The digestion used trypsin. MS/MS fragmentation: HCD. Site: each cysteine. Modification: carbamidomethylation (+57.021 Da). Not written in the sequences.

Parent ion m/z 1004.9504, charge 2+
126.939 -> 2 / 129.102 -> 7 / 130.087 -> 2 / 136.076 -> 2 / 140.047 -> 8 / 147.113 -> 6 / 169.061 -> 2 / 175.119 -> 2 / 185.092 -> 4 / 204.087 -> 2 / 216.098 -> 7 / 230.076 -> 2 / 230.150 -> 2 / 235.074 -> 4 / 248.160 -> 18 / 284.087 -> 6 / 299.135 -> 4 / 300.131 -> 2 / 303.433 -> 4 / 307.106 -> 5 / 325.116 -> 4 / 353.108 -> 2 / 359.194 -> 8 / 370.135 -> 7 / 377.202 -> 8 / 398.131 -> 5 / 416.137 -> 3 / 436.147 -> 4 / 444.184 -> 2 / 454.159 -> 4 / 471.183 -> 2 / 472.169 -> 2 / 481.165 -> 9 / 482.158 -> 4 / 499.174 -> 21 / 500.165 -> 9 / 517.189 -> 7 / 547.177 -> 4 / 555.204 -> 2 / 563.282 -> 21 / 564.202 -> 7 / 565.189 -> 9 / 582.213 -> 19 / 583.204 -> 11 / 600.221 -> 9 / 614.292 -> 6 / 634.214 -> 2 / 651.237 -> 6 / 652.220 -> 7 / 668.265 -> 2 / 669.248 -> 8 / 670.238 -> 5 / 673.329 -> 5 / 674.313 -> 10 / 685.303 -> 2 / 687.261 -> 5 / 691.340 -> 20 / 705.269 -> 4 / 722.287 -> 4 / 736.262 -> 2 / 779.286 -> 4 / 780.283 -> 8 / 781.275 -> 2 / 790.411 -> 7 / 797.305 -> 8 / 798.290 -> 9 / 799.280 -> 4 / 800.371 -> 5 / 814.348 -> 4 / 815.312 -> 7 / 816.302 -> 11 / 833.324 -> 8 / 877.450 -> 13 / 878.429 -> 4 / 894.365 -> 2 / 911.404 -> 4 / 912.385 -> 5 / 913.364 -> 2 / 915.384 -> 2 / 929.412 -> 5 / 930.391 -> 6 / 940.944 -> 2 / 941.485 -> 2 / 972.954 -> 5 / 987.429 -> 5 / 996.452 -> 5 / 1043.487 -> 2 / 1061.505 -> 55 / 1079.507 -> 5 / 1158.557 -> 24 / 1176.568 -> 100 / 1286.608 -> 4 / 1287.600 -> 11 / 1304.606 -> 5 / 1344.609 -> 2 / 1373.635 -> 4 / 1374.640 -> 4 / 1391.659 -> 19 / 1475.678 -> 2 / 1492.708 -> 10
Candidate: EGDNTTSQPW[+15.9949]SVQWETK, probability 0.90
Molecular formula: C86H125N23O33 | Precursor error: +2.6 ppm | Bonds covered: 13 of 16 | Measured neutral mass: 2007.886 Da
Fragment assignments:
| m/z | ion |
|---|---|
| 129.102 | y1-H2O |
| 130.087 | y1-NH3 |
| 147.113 | y1 |
| 169.061 | b2-H2O |
| 216.098 | int. NT |
| 230.076 | int. DN |
| 230.150 | y2-H2O |
| 248.160 | y2 |
| 284.087 | b3-H2O |
| 300.131 | int. PW[+15.9949] |
| 359.194 | y3-H2O |
| 377.202 | y3 |
| 398.131 | b4-H2O |
| 416.137 | b4 |
| 444.184 | int. QWE |
| 499.174 | b5-H2O |
| 500.165 | b5-NH3 |
| 517.189 | b5 |
| 563.282 | y4 |
| 600.221 | b6-H2O |
| 614.292 | int. PW[+15.9949]SVQ |
| 673.329 | y5-H2O |
| 674.313 | y5-NH3 |
| 687.261 | b7-H2O |
| 691.340 | y5 |
| 705.269 | b7 |
| 790.411 | y6 |
| 800.371 | int. PW[+15.9949]SVQW |
| 815.312 | b8-H2O |
| 816.302 | b8-NH3 |
| 833.324 | b8 |
| 877.450 | y7 |
| 1061.505 | y8-H2O |
| 1079.507 | y8 |
| 1158.557 | y9-H2O |
| 1176.568 | y9 |
| 1286.608 | y10-H2O |
| 1287.600 | y10-NH3 |
| 1373.635 | y11-H2O |
| 1374.640 | y11-NH3 |
| 1391.659 | y11 |
| 1475.678 | y12-NH3 |
| 1492.708 | y12 |